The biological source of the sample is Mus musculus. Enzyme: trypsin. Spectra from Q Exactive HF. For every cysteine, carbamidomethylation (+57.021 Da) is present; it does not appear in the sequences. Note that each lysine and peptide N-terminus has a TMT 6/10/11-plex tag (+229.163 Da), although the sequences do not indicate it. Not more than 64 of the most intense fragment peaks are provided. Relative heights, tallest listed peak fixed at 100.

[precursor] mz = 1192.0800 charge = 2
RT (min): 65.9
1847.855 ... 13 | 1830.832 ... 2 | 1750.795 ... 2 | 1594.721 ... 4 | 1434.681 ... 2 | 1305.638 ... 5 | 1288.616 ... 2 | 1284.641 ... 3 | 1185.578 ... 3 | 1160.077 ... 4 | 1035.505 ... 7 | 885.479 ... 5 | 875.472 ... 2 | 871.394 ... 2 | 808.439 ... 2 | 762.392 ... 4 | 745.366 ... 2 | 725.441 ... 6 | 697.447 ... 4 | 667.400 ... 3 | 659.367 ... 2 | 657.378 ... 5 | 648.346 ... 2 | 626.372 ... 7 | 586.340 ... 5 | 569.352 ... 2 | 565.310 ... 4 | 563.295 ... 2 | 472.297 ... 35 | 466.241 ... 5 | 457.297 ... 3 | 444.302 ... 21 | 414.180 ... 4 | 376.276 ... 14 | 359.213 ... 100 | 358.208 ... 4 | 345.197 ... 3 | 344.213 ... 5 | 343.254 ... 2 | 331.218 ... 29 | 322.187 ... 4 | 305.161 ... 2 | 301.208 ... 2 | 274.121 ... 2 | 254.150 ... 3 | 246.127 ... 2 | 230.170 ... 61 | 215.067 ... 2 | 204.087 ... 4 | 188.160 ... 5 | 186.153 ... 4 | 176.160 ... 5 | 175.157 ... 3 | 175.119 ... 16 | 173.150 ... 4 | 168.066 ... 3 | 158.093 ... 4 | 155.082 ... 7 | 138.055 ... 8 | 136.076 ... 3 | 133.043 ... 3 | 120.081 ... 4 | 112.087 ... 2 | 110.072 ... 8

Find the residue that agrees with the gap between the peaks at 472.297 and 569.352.
The step is 97.055; proline (P) has residue mass 97.053 and matches it.

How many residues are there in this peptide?
Peptide length = 19 residues.

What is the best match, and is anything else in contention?
EIPGVCENGVCINM(ox)VGSFR, confident, 99%

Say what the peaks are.
112.087 [R-NH3 immonium]; 120.081 [F immonium]; 133.043 [C(cam) immonium]; 155.082 [int(PG)]; 158.093 [y1-NH3]; 175.119 [y1]; 230.170 [cleaved tag]; 246.127 [int(CI-CO)]; 254.150 [int(PGV)]; 274.121 [int(CI)]; 305.161 [y2-NH3]; 322.187 [y2]; 331.218 [a1]; 359.213 [b1]; 414.180 [int(PGVC)]; 444.302 [a2]; 466.241 [y4]; 472.297 [b2]; 565.310 [y5]; 569.352 [b3]; 626.372 [b4]; 648.346 [y6-CH4SO]; 697.447 [a5]; 725.441 [b5]; 762.392 [y7-CH4SO]; 875.472 [y8-CH4SO]; 885.479 [b6]; 1035.505 [y9-CH4SO]; 1160.077 [precursor-CH4SO^2+]; 1185.578 [b9]; 1284.641 [b10]; 1305.638 [y12-CH4SO]; 1434.681 [y13-CH4SO]; 1594.721 [y14-CH4SO]; 1750.795 [y16-CH4SO]; 1847.855 [y17-CH4SO]